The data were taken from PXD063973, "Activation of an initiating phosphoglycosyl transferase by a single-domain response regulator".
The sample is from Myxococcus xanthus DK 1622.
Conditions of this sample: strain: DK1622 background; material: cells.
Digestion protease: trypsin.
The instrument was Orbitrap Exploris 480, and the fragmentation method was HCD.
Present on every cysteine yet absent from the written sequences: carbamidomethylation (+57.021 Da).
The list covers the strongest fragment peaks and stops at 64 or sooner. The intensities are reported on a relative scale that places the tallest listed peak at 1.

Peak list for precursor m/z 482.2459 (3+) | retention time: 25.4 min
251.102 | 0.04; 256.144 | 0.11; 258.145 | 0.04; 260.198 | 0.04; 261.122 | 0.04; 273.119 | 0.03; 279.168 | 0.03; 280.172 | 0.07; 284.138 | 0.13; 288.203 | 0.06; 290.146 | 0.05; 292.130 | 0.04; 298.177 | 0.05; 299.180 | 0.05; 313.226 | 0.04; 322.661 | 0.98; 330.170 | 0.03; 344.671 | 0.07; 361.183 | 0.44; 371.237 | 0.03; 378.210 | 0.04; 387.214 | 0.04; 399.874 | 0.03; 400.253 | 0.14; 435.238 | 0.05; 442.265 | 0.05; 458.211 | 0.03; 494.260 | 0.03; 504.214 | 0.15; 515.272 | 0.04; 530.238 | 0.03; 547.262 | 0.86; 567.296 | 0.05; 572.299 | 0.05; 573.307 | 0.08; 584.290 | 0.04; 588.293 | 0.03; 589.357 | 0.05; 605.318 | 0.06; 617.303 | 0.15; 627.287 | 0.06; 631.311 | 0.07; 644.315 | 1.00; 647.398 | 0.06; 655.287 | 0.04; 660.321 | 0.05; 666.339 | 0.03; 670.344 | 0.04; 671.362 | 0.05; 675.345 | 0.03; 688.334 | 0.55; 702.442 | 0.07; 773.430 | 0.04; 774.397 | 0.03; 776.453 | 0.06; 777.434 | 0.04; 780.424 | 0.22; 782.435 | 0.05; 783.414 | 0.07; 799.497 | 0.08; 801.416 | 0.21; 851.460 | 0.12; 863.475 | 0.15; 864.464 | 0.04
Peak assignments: y2 +DR at 290.146, y3 +A at 361.183, y4 +W at 547.262, y5 +P at 644.315, y5^2 at 322.661, b3 +ALK at 313.226, b4 +E at 442.265, b5 +M at 573.307, b6 +D at 688.334, b6^2 at 344.671, b7 +L at 801.416, y2-NH3 at 273.119, y4-NH3 at 530.238, y5-NH3 at 627.287, b7-H2O at 783.414, internal PW-CO at 256.144, internal KE at 258.145, internal PW at 284.138, internal KEMD at 504.214
Suggested sequence: ALKEMDLPWADR
Confidence: confident
Formula: C64H101N17O19S | Monoisotopic mass: 1443.7180 Da | Precursor mass error: -1.5 ppm | Share of listed intensity explained: 65% | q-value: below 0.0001 | From protein: Arginine--tRNA ligase (argS, Q1D785) | Species: Myxococcus xanthus | Measured neutral mass: 1443.716 Da | Order taken from the database: A1-K3, D11-R12